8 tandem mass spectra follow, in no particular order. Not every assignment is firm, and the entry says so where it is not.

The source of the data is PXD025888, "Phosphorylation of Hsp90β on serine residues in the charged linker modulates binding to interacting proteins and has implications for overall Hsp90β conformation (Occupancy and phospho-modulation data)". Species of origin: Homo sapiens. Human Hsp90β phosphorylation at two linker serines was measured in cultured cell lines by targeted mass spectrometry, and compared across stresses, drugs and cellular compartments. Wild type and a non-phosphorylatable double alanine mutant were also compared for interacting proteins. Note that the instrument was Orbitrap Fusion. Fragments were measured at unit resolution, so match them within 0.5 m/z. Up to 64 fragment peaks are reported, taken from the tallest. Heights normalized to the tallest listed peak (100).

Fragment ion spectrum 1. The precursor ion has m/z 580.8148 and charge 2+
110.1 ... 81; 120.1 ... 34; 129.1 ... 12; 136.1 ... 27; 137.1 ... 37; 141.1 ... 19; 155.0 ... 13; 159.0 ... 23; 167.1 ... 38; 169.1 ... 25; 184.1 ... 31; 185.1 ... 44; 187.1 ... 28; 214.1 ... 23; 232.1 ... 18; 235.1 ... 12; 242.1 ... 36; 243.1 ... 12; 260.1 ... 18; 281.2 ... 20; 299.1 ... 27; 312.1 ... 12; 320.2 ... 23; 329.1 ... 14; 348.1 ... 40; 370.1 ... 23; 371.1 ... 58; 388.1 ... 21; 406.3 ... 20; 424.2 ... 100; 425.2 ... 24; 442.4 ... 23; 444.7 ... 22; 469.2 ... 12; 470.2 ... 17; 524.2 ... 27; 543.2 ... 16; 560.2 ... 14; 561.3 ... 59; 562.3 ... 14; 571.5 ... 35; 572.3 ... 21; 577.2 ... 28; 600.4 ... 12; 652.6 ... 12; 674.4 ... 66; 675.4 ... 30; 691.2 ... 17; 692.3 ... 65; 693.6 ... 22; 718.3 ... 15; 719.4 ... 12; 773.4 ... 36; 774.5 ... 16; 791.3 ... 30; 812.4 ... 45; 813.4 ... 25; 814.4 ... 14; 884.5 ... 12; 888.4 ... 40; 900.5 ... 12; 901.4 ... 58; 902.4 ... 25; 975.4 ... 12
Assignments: y1+ +R[Label:13C(6)15N(4)] = 185.1; y4+ +PAA = 424.2; y5+ +H = 561.3; y5++ = 281.2; y6+ +L = 674.4; y7+ +V = 773.4; y8+ +Q = 901.4; b2+ +QM = 260.1; b3+ +Q = 388.1; b5+ +VL = 600.4; y1-H2O+ = 167.1; y4-H2O+ = 406.3; y8-NH3+ = 884.5; b2-H2O+ = 242.1; b3-H2O+ = 370.1; b3-NH3+ = 371.1; b4-H2O+ = 469.2; b4-NH3+ = 470.2; b8-NH3+ = 888.4; a2+ = 232.1; prec-H2O++ = 571.5; immonium H = 110.1; y4+ iso1 = 425.2; y5+ iso1 = 562.3; y6+ iso1 = 675.4; y7+ iso1 = 774.5; y8+ iso1 = 902.4
Proposed peptide: QMQVLHPAAR[Label:13C(6)15N(4)] - 99%
Modifications: a heavy SILAC label on R10
Mass error: -0.8 ppm

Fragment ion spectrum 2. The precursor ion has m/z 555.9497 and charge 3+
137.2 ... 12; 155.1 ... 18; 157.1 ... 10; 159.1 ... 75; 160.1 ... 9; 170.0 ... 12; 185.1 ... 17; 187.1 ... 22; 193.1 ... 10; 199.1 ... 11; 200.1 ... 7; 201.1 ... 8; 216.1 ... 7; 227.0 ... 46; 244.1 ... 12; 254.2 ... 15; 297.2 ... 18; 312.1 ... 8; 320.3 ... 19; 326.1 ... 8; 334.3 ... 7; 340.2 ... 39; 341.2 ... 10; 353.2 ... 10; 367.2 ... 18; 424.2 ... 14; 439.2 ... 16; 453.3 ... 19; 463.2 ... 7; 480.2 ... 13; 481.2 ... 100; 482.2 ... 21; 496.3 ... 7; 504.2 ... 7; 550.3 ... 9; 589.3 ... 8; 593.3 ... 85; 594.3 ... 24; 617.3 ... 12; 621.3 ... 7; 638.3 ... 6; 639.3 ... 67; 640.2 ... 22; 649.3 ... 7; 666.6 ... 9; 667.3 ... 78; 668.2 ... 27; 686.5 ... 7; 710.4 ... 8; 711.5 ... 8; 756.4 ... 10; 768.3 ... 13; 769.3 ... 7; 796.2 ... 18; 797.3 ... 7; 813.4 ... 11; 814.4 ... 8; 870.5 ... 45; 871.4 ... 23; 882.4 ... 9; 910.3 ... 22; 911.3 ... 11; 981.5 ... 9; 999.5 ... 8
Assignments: y1+ +K[Label:13C(6)15N(2)] = 155.1; y2+ +V = 254.2; y3+ +I = 367.2; y4+ +E = 496.3; y5+ +P = 593.3; y5++ = 297.2; y6+ +Y = 756.4; y7+ +G = 813.4; y8+ +G = 870.5; y9+ +E = 999.5; b3+ +R[Label:13C(6)15N(4)]GE = 353.2; b4+ +A = 424.2; b5+ +G = 481.2; b6+ +W = 667.3; b6++ = 334.3; b7+ +E = 796.2; b9+ +GG = 910.3; y9-H2O+ = 981.5; b5-H2O+ = 463.2; b6-H2O+ = 649.3; a6+ = 639.3; immonium W = 159.1; b5+ iso1 = 482.2; y5+ iso1 = 594.3; b6+ iso1 = 668.2; b7+ iso1 = 797.3; y8+ iso1 = 871.4; b9+ iso1 = 911.3
Proposed peptide: R[Label:13C(6)15N(4)]GEAGWEGGYPEIVK[Label:13C(6)15N(2)] - 99%
Modifications: a heavy SILAC label on R1 and a heavy SILAC label on K15
Mass error: -0.3 ppm

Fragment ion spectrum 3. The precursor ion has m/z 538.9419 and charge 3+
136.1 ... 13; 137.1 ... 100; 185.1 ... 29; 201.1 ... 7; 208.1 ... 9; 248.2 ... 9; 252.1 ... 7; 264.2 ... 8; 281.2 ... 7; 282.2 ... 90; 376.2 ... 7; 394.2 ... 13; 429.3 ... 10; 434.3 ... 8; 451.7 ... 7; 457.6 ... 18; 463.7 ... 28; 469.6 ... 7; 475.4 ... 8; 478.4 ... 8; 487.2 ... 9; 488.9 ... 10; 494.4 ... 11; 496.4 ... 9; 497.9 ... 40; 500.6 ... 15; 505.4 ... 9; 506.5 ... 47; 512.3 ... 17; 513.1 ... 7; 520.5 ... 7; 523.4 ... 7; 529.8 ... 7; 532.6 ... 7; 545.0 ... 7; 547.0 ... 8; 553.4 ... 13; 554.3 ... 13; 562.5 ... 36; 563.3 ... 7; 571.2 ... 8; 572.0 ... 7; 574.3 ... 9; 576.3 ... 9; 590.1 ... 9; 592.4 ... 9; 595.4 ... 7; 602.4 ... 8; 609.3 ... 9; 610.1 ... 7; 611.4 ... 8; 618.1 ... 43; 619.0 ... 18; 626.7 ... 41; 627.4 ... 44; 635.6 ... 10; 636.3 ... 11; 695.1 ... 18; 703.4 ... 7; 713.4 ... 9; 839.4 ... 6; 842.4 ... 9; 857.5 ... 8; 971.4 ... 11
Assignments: y1+ +R[Label:13C(6)15N(4)] = 185.1; y2+ +P = 282.2; y8++ = 478.4; y9++ +H = 547.0; y10++ +E = 611.4; y12+++ +K[Label:13C(6)15N(2)]E = 496.4; b4+ = 394.2; b5+ +E = 523.4; y2-H2O+ = 264.2; y8-H3PO4+ = 857.5; y8-H3PO4++ = 429.3; y9-H3PO4++ = 497.9; y10-H3PO4++ = 562.5; y10-H2O++ = 602.4; y11-H3PO4++ = 626.7; y12-H3PO4++ = 695.1; b3-NH3+ = 248.2; b4-H2O+ = 376.2; b5-H2O+ = 505.4; b12-H3PO4++ = 618.1; prec-H3PO4+++ = 506.5
Proposed peptide: GAK[Label:13C(6)15N(2)]EEHGGLIR[Label:13C(6)15N(4)]S[Phospho]PR[Label:13C(6)15N(4)] - 99%
Modifications: a heavy SILAC label on K3, a heavy SILAC label on R11, phosphorylation on S12 and a heavy SILAC label on R14
Mass error: +0.3 ppm

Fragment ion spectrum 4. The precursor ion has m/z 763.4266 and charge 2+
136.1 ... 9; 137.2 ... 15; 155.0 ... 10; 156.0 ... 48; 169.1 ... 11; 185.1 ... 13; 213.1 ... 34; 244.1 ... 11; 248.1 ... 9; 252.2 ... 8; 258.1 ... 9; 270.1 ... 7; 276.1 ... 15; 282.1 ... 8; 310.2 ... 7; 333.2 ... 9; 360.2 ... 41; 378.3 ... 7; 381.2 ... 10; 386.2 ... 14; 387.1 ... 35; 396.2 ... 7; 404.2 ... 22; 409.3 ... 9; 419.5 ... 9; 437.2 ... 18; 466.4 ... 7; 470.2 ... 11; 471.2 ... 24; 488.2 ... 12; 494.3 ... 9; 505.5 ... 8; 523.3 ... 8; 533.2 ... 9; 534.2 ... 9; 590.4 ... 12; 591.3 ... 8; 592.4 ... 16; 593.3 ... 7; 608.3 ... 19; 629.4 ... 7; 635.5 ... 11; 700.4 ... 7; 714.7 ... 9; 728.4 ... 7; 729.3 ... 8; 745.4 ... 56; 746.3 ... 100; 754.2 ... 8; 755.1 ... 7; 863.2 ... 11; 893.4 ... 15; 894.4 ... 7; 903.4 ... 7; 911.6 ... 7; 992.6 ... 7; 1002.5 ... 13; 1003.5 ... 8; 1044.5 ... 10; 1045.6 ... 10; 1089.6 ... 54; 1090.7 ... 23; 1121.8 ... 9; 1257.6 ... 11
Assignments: none made
Proposed peptide: unassigned

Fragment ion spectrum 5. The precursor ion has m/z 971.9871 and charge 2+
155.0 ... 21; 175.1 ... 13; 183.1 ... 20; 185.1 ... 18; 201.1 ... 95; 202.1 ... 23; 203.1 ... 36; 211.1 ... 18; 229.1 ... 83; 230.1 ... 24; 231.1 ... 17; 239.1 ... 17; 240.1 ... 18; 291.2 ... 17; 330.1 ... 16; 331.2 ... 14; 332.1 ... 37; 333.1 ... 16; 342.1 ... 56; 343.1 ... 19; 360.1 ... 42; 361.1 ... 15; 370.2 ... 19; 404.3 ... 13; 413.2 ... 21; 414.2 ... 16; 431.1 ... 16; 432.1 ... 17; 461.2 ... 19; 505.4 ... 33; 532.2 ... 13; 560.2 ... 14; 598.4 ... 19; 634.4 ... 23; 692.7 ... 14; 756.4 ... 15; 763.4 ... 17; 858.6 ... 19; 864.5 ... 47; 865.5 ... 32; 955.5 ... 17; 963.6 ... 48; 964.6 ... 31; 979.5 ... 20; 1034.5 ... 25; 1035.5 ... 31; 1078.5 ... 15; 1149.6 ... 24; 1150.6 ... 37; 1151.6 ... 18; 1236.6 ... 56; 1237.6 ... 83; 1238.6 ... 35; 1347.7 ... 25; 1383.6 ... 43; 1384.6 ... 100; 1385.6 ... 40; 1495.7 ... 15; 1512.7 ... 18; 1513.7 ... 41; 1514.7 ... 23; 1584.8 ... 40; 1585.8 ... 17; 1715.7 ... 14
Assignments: y1+ +K[Label:13C(6)15N(2)] = 155.0; y2+ +K[Label:13C(6)15N(2)] = 291.2; y3+ +L = 404.3; y4+ +T = 505.4; y5+ +E = 634.4; y6+ +E = 763.4; y7+ +T = 864.5; y8+ +V = 963.6; y9+ +A = 1034.5; y10+ +D = 1149.6; y11+ +S = 1236.6; y12+ +F = 1383.6; y13+ +E = 1512.7; b2+ +EV = 229.1; b3+ +M = 360.1; b4+ +A = 431.1; b5+ +E = 560.2; y13-NH3+ = 1495.7; b2-H2O+ = 211.1; b3-H2O+ = 342.1; b4-H2O+ = 413.2; a2+ = 201.1; a3+ = 332.1; a5+ = 532.2; b3+ iso1 = 361.1; y7+ iso1 = 865.5; y8+ iso1 = 964.6
Proposed peptide: EVMAEFSDAVTEETLK[Label:13C(6)15N(2)]K[Label:13C(6)15N(2)] - 99%
Modifications: a heavy SILAC label on K16 and a heavy SILAC label on K17
Mass error: +1.0 ppm

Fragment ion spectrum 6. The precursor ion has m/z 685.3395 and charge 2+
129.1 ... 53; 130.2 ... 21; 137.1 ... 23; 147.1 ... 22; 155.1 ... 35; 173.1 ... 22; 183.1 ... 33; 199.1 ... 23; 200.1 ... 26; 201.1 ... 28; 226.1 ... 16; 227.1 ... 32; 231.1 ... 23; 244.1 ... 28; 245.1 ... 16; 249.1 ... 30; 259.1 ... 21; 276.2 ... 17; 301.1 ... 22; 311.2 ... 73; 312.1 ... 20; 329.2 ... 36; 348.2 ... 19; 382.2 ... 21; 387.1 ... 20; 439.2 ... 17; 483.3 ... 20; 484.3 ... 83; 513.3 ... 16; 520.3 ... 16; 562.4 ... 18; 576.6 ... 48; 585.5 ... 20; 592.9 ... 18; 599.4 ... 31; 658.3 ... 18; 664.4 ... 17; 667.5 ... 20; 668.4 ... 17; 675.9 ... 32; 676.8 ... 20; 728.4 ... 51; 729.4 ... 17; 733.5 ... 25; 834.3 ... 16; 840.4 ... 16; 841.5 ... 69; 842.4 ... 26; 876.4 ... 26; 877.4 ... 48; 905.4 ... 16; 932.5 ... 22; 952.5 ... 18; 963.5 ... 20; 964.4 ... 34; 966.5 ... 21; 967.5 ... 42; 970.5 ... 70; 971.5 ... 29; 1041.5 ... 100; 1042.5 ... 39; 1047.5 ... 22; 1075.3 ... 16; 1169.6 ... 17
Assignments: y1+ +K[Label:13C(6)15N(2)] = 155.1; y3+ +YR[Label:13C(6)15N(4)] = 484.3; y4+ +D = 599.4; y5+ +E = 728.4; y6+ +L = 841.5; y7+ +E = 970.5; y8+ +A = 1041.5; y9+ +Q = 1169.6; y9++ = 585.5; b2+ +EA = 201.1; b3+ +Q = 329.2; y1-H2O+ = 137.1; y7-H2O+ = 952.5; b2-H2O+ = 183.1; b3-H2O+ = 311.2; b4-H2O+ = 382.2; a2+ = 173.1; a3+ = 301.1; y5+ iso1 = 729.4; y6+ iso1 = 842.4; y7+ iso1 = 971.5; y8+ iso1 = 1042.5
Proposed peptide: EAQAELEDYR[Label:13C(6)15N(4)]K[Label:13C(6)15N(2)] - 99%
Modifications: a heavy SILAC label on R10 and a heavy SILAC label on K11
Mass error: +0.3 ppm

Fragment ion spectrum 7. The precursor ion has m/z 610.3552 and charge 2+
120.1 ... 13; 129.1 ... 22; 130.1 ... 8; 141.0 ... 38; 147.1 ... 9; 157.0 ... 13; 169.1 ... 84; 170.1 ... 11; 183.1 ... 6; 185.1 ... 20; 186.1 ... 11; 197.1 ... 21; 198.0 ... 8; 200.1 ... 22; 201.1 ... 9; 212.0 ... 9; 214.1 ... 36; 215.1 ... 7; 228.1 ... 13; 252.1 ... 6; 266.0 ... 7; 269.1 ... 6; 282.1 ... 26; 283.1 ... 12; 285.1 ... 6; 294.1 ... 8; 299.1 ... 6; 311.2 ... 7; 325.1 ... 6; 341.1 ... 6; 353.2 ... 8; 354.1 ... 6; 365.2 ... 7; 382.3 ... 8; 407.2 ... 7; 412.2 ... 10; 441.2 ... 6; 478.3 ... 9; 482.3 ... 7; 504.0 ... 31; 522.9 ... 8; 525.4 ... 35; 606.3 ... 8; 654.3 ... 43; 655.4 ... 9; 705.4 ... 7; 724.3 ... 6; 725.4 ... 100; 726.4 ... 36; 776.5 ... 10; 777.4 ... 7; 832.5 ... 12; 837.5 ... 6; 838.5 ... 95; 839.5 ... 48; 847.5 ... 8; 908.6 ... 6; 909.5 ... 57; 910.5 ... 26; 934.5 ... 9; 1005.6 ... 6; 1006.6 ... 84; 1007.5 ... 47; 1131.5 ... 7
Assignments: y1+ +R[Label:13C(6)15N(4)] = 185.1; y3+ +NL = 412.2; y4+ +L = 525.4; y5+ +E = 654.3; y6+ +A = 725.4; y7+ +L = 838.5; y8+ +A = 909.5; y9+ +P = 1006.6; y9++ = 504.0; b2+ +VN = 214.1; b3+ +P = 311.2; b4+ +A = 382.3; b2-NH3+ = 197.1; b3-NH3+ = 294.1; b4-NH3+ = 365.2; b5-NH3+ = 478.3; y5+ iso1 = 655.4; y6+ iso1 = 726.4; y7+ iso1 = 839.5; y8+ iso1 = 910.5; y9+ iso1 = 1007.5
Proposed peptide: VNPALAELNLR[Label:13C(6)15N(4)] - 98%
Modifications: a heavy SILAC label on R11
Mass error: -0.1 ppm

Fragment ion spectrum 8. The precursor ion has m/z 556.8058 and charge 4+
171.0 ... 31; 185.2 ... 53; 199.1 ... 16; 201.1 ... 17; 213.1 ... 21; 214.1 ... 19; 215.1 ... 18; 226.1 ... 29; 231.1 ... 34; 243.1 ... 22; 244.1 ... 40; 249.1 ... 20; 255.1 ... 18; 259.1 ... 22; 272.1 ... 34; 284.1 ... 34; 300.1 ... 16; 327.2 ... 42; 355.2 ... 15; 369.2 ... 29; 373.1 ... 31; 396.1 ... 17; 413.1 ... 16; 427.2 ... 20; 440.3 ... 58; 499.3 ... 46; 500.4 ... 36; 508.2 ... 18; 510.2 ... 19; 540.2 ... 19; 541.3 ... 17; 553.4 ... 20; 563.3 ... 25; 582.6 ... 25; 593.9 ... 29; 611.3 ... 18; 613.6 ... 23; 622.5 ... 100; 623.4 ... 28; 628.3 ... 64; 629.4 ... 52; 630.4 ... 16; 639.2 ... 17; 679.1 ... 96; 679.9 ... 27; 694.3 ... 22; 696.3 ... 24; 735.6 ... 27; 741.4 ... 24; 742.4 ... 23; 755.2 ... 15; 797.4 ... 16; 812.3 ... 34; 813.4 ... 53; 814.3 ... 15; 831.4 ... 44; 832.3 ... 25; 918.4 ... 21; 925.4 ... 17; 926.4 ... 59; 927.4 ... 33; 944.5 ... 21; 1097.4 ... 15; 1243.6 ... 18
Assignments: y2+ +AK[Label:13C(6)15N(2)] = 226.1; y3+ +T = 327.2; y5+ +HV = 563.3; y6+ +M = 694.3; y7+ +H = 831.4; y8+ +I = 944.5; y10++ +NQ = 593.9; y11+ +G = 1243.6; y11++ = 622.5; y12++ +L = 679.1; y13++ +I = 735.6; b2+ +GL = 171.0; b3+ +L = 284.1; b7+ = 755.2; y7-H2O+ = 813.4; y8-H2O+ = 926.4; y7+ iso1 = 832.3; y8-H2O+ iso1 = 927.4
Proposed peptide: GLLVNEEILGNQIHMHVTAK[Label:13C(6)15N(2)] - 99%
Modifications: a heavy SILAC label on K20
Mass error: +0.7 ppm